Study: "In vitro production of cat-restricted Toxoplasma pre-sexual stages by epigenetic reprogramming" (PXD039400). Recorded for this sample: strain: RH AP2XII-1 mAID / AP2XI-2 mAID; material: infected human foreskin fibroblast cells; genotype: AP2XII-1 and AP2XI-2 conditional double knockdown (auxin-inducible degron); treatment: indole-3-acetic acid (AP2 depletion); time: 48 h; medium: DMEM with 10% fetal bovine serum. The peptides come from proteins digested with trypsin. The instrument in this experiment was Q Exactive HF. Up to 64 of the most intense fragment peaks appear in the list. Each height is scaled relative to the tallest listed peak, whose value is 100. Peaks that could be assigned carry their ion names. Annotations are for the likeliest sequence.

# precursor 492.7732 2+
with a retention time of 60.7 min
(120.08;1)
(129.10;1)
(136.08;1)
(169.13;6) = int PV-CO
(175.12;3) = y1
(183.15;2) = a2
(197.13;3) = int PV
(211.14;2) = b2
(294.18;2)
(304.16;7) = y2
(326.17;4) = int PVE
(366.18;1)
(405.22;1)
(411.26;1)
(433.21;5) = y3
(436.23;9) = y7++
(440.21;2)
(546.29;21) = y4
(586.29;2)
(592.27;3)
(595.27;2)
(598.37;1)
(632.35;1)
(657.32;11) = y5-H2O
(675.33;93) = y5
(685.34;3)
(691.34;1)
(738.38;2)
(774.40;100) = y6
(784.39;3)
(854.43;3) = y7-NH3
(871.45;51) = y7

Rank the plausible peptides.
1. LPVEIEER, 0.99

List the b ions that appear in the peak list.
b2.

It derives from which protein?
Sortilin (TGVEG_290160, A0A125YTK3, Toxoplasma gondii), residues 390 to 397; number of other genes with the same peptide: 1.